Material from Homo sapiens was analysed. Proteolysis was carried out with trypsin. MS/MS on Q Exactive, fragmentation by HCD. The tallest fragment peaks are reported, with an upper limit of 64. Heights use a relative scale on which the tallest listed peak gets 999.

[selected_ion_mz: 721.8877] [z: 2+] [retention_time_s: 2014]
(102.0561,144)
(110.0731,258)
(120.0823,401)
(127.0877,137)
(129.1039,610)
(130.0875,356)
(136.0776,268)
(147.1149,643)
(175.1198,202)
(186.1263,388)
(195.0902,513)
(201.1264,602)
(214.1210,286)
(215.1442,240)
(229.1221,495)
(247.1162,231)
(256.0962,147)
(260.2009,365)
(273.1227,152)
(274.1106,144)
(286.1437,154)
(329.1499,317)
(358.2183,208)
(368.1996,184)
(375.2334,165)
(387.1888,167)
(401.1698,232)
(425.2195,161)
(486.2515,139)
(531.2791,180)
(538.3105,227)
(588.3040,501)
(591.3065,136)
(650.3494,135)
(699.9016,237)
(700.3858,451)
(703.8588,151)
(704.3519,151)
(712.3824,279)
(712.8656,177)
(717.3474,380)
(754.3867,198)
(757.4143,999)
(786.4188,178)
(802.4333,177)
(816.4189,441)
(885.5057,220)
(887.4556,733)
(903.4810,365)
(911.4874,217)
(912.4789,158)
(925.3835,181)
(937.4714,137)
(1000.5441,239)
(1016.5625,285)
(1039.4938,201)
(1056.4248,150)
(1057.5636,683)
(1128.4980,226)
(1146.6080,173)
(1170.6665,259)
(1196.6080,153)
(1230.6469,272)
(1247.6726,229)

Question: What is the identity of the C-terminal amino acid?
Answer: K, lysine.

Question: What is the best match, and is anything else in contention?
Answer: {"GTGGLGLAVEGPSEAK": 0.99}

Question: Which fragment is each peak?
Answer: 147.1149 = y1 | 531.2791 = y5 | 588.3040 = y6 | 717.3474 = y7 | 816.4189 = y8 | 887.4556 = y9 | 1000.5441 = y10 | 1057.5636 = y11 | 273.1227 = b4 | 912.4789 = b11 | 129.1039 = y1-H2O | 130.0875 = y1-NH3 | 201.1264 = y2-NH3 | 368.1996 = b5-H2O | 425.2195 = b6-H2O | 538.3105 = b7-H2O | 286.1437 = internal VEG | 102.0561 = imm. E